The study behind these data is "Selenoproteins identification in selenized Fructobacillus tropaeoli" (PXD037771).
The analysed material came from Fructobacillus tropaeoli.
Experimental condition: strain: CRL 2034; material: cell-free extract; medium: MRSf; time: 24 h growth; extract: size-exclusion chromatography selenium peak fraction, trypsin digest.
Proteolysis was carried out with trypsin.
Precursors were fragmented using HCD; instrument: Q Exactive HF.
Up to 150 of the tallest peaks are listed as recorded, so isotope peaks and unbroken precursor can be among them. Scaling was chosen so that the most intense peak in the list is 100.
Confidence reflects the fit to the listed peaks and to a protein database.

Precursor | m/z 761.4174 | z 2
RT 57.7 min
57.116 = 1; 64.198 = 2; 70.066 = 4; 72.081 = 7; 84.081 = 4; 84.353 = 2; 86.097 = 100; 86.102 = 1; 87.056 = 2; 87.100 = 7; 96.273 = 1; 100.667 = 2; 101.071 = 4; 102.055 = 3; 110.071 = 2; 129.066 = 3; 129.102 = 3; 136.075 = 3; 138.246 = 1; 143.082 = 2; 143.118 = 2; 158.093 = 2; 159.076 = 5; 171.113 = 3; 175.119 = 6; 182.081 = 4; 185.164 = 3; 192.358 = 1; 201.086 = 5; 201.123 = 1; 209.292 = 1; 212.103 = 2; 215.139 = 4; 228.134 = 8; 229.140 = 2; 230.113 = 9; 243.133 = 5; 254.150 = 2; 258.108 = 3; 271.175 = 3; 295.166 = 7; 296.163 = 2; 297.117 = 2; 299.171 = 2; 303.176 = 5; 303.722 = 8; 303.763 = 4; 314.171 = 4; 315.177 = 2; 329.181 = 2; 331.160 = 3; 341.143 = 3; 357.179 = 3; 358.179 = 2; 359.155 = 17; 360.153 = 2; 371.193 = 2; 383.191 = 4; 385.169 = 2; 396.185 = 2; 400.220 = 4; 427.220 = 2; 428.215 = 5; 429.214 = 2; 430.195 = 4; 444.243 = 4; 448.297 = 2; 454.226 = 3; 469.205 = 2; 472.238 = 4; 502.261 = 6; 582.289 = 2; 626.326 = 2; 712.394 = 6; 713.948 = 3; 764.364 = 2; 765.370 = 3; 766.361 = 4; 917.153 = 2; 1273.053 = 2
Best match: TGAEIAGPIPLPTER
P(correct): 99%
Could also be: none found
Modifications: none; Formula: C67H112N18O22; Calculated mass: 1520.8199 Da; Error: +0.3 ppm; Share of listed intensity explained: 58%; Organism: Fructobacillus tropaeoli; Observed mass: 1520.820 Da; Order taken from the database: T1-G2, A6-I9, P10-L11, P12-E14
Annotated peaks: 70.066 immonium P, 86.097 immonium L/I, 87.100 immonium L/I M+1, 101.071 int. GA-28, 102.055 immonium E, 129.066 int. GA, 158.093 y1-17, 159.076 b2, 175.119 y1, 201.086 int. AE, 212.103 b3-18, 215.139 int. EI-28, 230.113 b3, 243.133 int. EI, 258.108 int. GAE, 314.171 int. AEI, 331.160 a4, 341.143 b4-18, 359.155 b4, 371.193 int. GAEI, 444.243 a5, 454.226 b5-18, 472.238 b5, 502.261 y4, 582.289 b7-18, 712.394 y6
Likely co-fragmented peptide: GGLEAVDIGQFEGAR (2+, m/z 759.88): 228.134 b3, 303.176 y3, 357.179 b4, 428.215 b5, 764.364 y7